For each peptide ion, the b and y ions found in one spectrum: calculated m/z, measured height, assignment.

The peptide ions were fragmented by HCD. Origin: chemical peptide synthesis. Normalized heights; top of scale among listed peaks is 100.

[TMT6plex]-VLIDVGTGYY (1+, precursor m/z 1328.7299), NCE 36
329.239 52 b1
442.323 56 b2
555.407 18 b3
670.434 100 b4
769.502 10 b5
826.524 10 b6
927.571 3 b7
984.593 4 b8

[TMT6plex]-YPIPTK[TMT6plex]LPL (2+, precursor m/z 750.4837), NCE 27
229.155 4 y2
393.234 75 b1
449.302 5 y6^2+
490.286 1 b2
554.371 7 y8^2+
579.868 12 b6^2+
603.370 21 b3
636.410 100 b7^2+
684.936 5 b8^2+
699.497 2 y4
897.597 25 y6
1010.681 1 y7
1107.734 57 y8
1271.813 2 b7

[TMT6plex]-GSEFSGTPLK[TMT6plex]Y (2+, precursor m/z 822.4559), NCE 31
287.192 12 b1
374.224 12 b2
503.266 44 b3
539.339 32 y2
650.335 24 b4
652.423 4 y3
731.919 100 b10^2+
737.367 21 b5
749.476 90 y4
794.388 19 b6
850.524 8 y5
895.436 55 b7
907.545 16 y6
992.489 1 b8
994.577 18 y7
1105.573 12 b9
1141.646 15 y8
1270.688 4 y9
1357.720 5 y10

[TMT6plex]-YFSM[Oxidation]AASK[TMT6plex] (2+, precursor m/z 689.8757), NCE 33
376.276 35 y1
393.234 100 b1
463.308 39 y2
534.345 35 y3
540.302 51 b2
605.382 42 y4
627.334 31 b3
752.417 7 y5
774.369 13 b4
839.449 16 y6
845.406 10 b5
916.444 10 b6
986.518 20 y7
1003.476 5 b7

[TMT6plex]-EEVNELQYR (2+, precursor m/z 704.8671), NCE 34
175.119 63 y1
338.182 14 y2
359.213 44 b1
466.241 9 y3
488.255 54 b2
579.325 59 y4
587.324 32 b3
701.367 46 b4
708.367 9 y5
822.410 19 y6
830.409 100 b5
921.479 25 y7
943.493 39 b6
1050.521 26 y8
1071.552 35 b7
1234.615 11 b8

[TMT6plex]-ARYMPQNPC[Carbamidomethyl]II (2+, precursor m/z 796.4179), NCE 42
245.186 7 y2
301.207 11 b1
424.736 32 b5^2+
457.308 33 b2
488.765 89 b6^2+
502.269 11 y4
545.787 100 b7^2+
594.313 33 b8^2+
620.372 12 b3
674.329 6 b9^2+
751.412 30 b4
848.465 10 b5
976.524 34 b6
1090.567 65 b7

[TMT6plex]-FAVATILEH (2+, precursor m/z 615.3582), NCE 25
156.077 100 y1
285.119 26 y2
377.239 2 b1
398.203 13 y3
448.276 3 b2
511.287 2 y4
547.344 6 b3
618.381 6 b4
719.429 13 b5
832.513 14 b6
945.597 11 b7
1074.640 10 b8

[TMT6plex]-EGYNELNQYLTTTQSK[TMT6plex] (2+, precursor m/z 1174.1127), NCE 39
359.213 52 b1
376.276 55 y1
416.234 38 b2
463.308 75 y2
579.298 40 b3
591.366 41 y3
692.414 47 y4
693.341 56 b4
793.462 44 y5
822.383 100 b5
894.509 55 y6
935.467 41 b6
1007.593 28 y7
1049.510 42 b7
1170.657 20 y8
1177.569 37 b8
1298.715 7 y9
1340.632 18 b9
1412.758 7 y10
1453.716 9 b10
1525.842 3 y11

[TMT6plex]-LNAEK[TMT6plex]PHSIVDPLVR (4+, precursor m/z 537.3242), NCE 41
175.119 19 y1
242.666 3 y4^2+
274.187 3 y2
343.254 6 b1
387.271 4 y3
416.920 8 b7^3+
445.931 7 b8^3+
457.297 11 b2
484.324 98 y4
507.821 100 b5^2+
528.334 13 b3
554.991 2 b11^3+
556.347 8 b6^2+
599.351 5 y5
624.877 6 b7^2+
657.377 11 b4
668.393 2 b8^2+
698.420 6 y6
811.504 3 y7
898.536 4 y8

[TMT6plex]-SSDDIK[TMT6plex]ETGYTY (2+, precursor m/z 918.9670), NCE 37
182.081 3 y1
283.129 6 y2
317.202 14 b1
404.234 7 b2
519.261 44 b3
552.819 15 b6^2+
617.340 26 b7^2+
634.288 100 b4
667.864 14 b8^2+
696.375 25 b9^2+
747.372 18 b5
777.906 13 b10^2+
828.430 6 b11^2+
1090.562 8 y7
1104.630 2 b6
1203.646 9 y8
1233.673 3 b7
1318.673 4 y9
1391.742 1 b9
1520.732 2 y11

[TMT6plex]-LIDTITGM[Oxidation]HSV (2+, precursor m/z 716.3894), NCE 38
118.086 2 y1
205.118 7 y2
342.177 65 y3
343.254 59 b1
456.338 26 b2
489.213 5 y4
546.234 5 y5
571.365 97 b3
614.334 13 b9^2+
647.282 5 y6
657.850 9 b10^2+
672.413 100 b4
785.497 61 b5
886.545 32 b6
943.566 91 b7
1090.602 34 b8

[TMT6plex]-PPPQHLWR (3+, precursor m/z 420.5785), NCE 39
175.119 52 y1
306.174 19 y4^2+
327.223 100 b1
361.198 45 y2
393.727 4 b5^2+
418.730 2 y6^2+
424.276 8 b2
450.269 1 b6^2+
467.256 3 y7^2+
474.282 57 y3
521.328 1 b3
611.341 43 y4
649.387 35 b4
739.400 8 y5
836.453 9 y6
933.505 7 y7